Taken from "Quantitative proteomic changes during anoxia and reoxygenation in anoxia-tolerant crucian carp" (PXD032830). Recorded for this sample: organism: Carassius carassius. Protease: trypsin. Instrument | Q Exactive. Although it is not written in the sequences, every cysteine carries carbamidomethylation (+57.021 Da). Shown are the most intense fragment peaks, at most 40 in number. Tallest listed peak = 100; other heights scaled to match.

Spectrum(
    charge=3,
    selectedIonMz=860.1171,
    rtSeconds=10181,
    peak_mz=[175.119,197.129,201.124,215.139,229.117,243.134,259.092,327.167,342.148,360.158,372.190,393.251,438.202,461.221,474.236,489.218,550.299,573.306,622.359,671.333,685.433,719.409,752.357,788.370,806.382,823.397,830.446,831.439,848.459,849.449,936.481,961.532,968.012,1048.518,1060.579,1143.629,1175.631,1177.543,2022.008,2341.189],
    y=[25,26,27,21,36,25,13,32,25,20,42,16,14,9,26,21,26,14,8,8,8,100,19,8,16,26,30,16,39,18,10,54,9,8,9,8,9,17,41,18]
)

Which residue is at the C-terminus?
K = lysine.

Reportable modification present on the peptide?
No, none to report.

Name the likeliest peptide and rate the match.
EVMFLGELEEILDVIEPTQFVK 0.99

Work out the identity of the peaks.
393.25 y3+ | 197.13 y3++ | 622.36 y5+ | 719.41 y6+ | 848.46 y7+ | 961.53 y8+ | 1175.63 y10+ | 830.45 y14++ | 229.12 b2+ | 360.16 b3+ | 806.38 b7+ | 1048.52 b9+ | 1177.54 b10+ | 831.44 y7-NH3+ | 342.15 b3-H2O+ | 489.22 b4-H2O+ | 788.37 b7-H2O+ | 201.12 a2+ | 215.14 int. EL-CO | 243.13 int. EL | 259.09 int. EE | 327.17 int. PTQ | 474.24 int. PTQF | 573.31 int. PTQFV

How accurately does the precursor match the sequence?
The theoretical value, m/z 860.1169, yields a relative error of +0.3 ppm.